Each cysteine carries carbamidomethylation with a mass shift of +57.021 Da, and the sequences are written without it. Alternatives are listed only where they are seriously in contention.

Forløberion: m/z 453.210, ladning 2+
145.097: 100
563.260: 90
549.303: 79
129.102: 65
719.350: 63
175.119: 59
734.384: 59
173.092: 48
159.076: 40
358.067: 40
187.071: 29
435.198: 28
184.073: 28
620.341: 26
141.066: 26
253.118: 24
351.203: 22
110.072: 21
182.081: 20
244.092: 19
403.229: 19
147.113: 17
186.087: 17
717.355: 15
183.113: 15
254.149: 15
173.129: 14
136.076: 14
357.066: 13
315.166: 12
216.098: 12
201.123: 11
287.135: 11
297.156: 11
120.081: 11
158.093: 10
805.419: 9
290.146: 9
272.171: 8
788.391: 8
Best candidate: GEGVCIDR, probability 0.99
Molecular formula: C35H60N12O14S | Organism: Phaffia rhodozyma | Measured neutral mass: 904.405 Da
Ion assignments: y1 (175.119), y2 (290.146), y3 (403.229), y4 (563.260), y6 (719.350), b2 (187.071), b3 (244.092), y1-NH3 (158.093), a2 (159.076), a3 (216.098)

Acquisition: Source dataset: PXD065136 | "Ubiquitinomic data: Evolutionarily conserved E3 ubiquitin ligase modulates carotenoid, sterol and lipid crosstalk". organism=Phaffia rhodozyma. Experimental condition: strain: CBS 6938; material: cells; time: 12 h culture; extract: K-ε-GG ubiquitin remnant peptide enrichment. Enzyme used for proteolysis: trypsin. Instrument: Q Exactive HF-X; fragmentation: HCD.